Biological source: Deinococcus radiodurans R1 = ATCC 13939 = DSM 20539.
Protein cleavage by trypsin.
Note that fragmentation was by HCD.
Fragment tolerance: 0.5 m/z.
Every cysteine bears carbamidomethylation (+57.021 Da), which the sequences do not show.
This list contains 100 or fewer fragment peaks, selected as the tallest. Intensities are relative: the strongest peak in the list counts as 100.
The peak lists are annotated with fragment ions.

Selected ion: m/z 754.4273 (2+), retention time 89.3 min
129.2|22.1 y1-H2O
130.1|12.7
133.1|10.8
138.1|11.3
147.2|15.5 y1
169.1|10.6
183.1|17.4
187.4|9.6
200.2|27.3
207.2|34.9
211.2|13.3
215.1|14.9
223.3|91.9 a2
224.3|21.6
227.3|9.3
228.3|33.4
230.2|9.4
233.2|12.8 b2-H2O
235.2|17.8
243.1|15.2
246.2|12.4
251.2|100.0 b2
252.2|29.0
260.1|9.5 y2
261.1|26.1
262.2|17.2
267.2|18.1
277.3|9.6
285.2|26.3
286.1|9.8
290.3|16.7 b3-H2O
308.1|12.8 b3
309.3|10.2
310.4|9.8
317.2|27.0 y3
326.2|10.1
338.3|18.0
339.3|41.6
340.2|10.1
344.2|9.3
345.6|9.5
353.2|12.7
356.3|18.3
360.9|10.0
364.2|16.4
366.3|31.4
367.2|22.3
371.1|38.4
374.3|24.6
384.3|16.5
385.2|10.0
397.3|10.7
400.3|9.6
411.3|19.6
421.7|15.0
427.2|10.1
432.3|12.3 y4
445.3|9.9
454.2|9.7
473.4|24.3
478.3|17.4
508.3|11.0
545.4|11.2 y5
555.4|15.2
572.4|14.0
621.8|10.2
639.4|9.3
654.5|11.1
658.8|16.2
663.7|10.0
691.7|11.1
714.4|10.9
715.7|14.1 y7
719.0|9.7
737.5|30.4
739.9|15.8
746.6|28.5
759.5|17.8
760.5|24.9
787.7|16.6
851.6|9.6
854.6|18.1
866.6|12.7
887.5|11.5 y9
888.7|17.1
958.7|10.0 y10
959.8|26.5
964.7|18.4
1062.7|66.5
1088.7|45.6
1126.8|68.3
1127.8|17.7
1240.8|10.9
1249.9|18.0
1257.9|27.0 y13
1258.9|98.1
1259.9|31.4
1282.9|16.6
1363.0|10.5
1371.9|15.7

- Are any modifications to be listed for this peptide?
  No, none to report.

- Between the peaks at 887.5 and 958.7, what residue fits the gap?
  The gap amounts to 71.2; the matching residue is alanine (A) at residue mass 71.0.

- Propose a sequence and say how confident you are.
  HLGIEATAGLLDGLK
P(correct): 99%

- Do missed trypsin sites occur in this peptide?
  None present.